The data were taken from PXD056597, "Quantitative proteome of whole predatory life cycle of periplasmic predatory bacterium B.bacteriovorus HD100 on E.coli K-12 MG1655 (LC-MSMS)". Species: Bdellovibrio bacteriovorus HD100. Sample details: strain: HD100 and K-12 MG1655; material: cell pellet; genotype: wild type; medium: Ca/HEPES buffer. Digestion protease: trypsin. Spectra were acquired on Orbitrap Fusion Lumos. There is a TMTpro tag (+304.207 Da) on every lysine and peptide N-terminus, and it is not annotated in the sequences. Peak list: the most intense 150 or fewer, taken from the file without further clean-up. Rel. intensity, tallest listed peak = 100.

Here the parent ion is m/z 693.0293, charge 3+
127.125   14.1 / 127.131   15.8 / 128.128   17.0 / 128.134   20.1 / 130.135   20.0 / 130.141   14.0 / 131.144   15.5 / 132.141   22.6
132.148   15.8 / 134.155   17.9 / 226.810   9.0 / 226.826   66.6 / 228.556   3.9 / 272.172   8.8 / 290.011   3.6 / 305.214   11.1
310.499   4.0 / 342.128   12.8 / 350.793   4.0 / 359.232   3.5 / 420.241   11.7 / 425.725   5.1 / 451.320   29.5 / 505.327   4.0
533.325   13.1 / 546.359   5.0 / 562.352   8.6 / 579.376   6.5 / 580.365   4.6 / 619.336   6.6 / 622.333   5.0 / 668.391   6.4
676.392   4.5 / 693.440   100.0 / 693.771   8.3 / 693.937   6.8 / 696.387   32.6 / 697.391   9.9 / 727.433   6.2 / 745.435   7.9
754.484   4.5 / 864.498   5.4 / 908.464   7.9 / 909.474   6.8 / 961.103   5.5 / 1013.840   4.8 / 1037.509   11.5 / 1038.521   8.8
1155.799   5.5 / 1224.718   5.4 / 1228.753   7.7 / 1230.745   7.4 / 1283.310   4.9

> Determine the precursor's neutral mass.
Neutral mass = 3 × (m/z − 1.00728) = 2076.066 Da.

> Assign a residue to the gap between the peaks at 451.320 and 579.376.
Gap 128.056: glutamine (Q), residue mass 128.059.

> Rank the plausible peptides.
1. DLYPDEISGGM(ox)QK, probability 99%

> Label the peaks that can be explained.
reporter (127.125), reporter (127.131), reporter (128.128), reporter (128.134), reporter (130.135), reporter (130.141), reporter (131.144), reporter (132.141), reporter (132.148), reporter (134.155), cleaved tag (305.214), int PDE (342.128), b1 (420.241), y1 (451.320), a2 (505.327), b2 (533.325), y2-NH3 (562.352), y2 (579.376), a3 (668.391), b3 (696.387), b3 iso1 (697.391), b5 (908.464), b5 iso1 (909.474), b6 (1037.509), b6 iso1 (1038.521)

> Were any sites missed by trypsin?
None were missed.

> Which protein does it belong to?
ABC transporter, ATP-binding protein (Bd3807, Q6MGW2), residues 134 to 146.

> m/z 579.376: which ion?
It is y2 at m/z 579.376: the last 2 residues (QK), charge 1+.